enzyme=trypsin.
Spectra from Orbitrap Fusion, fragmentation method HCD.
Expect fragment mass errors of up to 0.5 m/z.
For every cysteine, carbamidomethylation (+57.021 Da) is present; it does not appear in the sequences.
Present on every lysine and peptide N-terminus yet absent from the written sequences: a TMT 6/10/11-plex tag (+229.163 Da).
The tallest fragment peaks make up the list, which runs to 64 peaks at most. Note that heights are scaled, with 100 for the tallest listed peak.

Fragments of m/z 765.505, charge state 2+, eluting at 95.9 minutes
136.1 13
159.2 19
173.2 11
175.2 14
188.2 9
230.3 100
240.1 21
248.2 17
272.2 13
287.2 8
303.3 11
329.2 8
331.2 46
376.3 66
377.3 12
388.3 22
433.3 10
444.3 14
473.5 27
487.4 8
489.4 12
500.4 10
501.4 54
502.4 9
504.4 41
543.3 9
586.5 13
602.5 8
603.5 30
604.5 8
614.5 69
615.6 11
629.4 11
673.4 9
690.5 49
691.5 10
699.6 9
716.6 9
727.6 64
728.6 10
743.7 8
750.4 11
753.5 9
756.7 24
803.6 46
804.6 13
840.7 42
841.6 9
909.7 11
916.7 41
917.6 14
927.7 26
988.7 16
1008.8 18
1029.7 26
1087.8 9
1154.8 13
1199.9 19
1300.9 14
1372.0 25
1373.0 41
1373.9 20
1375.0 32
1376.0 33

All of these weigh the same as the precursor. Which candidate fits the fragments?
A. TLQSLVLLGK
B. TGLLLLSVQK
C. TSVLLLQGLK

Candidate B: TGLLLLSVQK. b and y ions with a match: 6 for A, 16 for B and 6 for C.

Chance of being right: 99%
Fragment annotation: 303.3 a1, 331.2 b1, 376.3 y1, 377.3 y1 M+1, 388.3 b2, 473.5 a3, 487.4 y2-NH3, 501.4 b3, 502.4 b3 M+1, 504.4 y2, 586.5 a4 or y3-NH3, 603.5 y3, 604.5 y3 M+1, 614.5 b4, 615.6 b4 M+1, 673.4 y4-NH3, 690.5 y4, 691.5 y4 M+1, 699.6 a5, 727.6 b5, 728.6 b5 M+1, 756.7 p-H2O^2, 803.6 y5, 804.6 y5 M+1, 840.7 b6, 841.6 b6 M+1, 909.7 b7-H2O, 916.7 y6, 917.6 y6 M+1, 927.7 b7, 1008.8 b8-H2O, 1029.7 y7, 1154.8 b9, 1199.9 y9